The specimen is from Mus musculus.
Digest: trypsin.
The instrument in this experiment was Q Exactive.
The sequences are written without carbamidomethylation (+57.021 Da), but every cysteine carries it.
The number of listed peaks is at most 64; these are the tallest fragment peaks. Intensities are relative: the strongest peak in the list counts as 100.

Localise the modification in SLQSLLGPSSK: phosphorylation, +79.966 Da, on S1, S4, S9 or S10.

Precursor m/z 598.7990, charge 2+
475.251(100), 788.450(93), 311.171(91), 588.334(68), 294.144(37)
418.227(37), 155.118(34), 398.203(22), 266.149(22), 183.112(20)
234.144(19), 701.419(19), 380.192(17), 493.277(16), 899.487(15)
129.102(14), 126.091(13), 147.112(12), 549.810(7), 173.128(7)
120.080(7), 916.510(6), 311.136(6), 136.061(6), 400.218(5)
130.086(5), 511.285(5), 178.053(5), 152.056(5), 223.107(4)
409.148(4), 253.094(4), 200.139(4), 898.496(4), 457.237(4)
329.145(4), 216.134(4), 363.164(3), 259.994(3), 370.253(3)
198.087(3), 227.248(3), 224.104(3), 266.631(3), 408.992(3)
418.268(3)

Modified at S1: S[Phospho]LQSLLGPSSK. The ions b3 at 409.148, y8 at 788.450 and y9 at 916.510 fit S1 and not S4. A modification at S1 accounts for y5 at 475.251, y6 at 588.334 and y8 at 788.450, whereas one at S9 does not. When tested against y5 at 475.251, y6 at 588.334 and y8 at 788.450, the placement at S1 holds and the placement at S10 does not.

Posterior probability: 0.99
What each peak is:
m/z 147.112: y1
m/z 234.144: y2
m/z 418.227: y4
m/z 475.251: y5
m/z 588.334: y6
m/z 701.419: y7
m/z 788.450: y8
m/z 916.510: y9
m/z 409.148: b3
m/z 129.102: y1-H2O
m/z 130.086: y1-NH3
m/z 216.134: y2-H2O
m/z 400.218: y4-H2O
m/z 457.237: y5-H2O
m/z 898.496: y9-H2O
m/z 899.487: y9-NH3
m/z 183.112: b2-H3PO4
m/z 311.171: b3-H3PO4
m/z 398.203: b4-H3PO4
m/z 511.285: b5-H3PO4
m/z 253.094: a2
m/z 549.810: p-H3PO4²⁺
m/z 329.145: internal GPSS